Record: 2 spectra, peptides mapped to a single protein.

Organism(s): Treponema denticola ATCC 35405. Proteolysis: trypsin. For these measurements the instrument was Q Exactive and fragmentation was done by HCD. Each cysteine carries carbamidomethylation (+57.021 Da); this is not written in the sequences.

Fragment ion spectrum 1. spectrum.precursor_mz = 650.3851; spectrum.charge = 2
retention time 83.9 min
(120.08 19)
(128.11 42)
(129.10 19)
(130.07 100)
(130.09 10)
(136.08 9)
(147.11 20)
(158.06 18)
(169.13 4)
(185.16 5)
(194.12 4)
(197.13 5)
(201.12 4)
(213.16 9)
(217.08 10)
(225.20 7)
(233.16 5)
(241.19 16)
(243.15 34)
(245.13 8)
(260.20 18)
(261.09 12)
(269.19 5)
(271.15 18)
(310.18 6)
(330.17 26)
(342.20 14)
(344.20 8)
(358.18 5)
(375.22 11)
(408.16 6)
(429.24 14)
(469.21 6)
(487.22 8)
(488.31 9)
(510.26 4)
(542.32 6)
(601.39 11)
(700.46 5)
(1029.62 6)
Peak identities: 147.11 y1 +K, 260.20 y2 +L, 375.22 y3 +D, 488.31 y4 +L, 601.39 y5 +L, 700.46 y6 +V, 1029.62 y9 +SEL, 158.06 b1 +[Delta:H(2)C(2)]-M, 271.15 b2 +L, 358.18 b3 +S, 487.22 b4 +E, 129.10 y1-H2O, 130.09 y1-NH3, 469.21 b4-H2O, 130.07 a1, 243.15 a2, 185.16 int. LV-CO, 201.12 int. LS, 213.16 int. LV, 217.08 int. SE, 330.17 int. LSE, 342.20 int. ELV, 429.24 int. SELV
Sequences that fit:
1. [Delta:H(2)C(2)]-MLSELVLLDLK - 90%

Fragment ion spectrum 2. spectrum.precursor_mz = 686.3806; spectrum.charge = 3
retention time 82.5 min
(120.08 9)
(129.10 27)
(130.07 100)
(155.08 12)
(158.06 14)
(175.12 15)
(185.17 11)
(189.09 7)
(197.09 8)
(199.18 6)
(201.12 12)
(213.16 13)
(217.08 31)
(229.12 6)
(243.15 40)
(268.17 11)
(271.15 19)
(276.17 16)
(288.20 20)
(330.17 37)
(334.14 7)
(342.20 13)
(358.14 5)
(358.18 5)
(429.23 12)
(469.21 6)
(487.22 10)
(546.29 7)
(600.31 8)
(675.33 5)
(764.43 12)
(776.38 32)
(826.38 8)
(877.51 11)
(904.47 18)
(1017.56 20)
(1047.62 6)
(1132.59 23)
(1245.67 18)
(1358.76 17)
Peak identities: 175.12 y1 +R, 288.20 y2 +L, 546.29 y4 +EE, 675.33 y5 +E, 776.38 y6 +T, 904.47 y7 +K, 1017.56 y8 +L, 1132.59 y9 +D, 1245.67 y10 +L, 1358.76 y11 +L, 158.06 b1 +[Delta:H(2)C(2)]-M, 271.15 b2 +L, 358.18 b3 +S, 487.22 b4 +E, 600.31 b5 +L, 469.21 b4-H2O, 130.07 a1, 243.15 a2, 185.17 int. LV-CO, 189.09 int. SE-CO, 201.12 int. LS, 213.16 int. LV, 217.08 int. SE, 229.12 int. LD, 330.17 int. LSE, 342.20 int. ELV, 429.23 int. SELV
Sequences that fit:
1. [Delta:H(2)C(2)]-MLSELVLLDLKTEEELR - 90%

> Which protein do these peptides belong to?
Antigen, putative (TDE_2699, Q73J77).

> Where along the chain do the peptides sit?
MLSELVLLDLK (404-414), MLSELVLLDLKTEEELR (404-420).

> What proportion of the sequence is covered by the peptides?
17 of 555 residues; coverage 3%.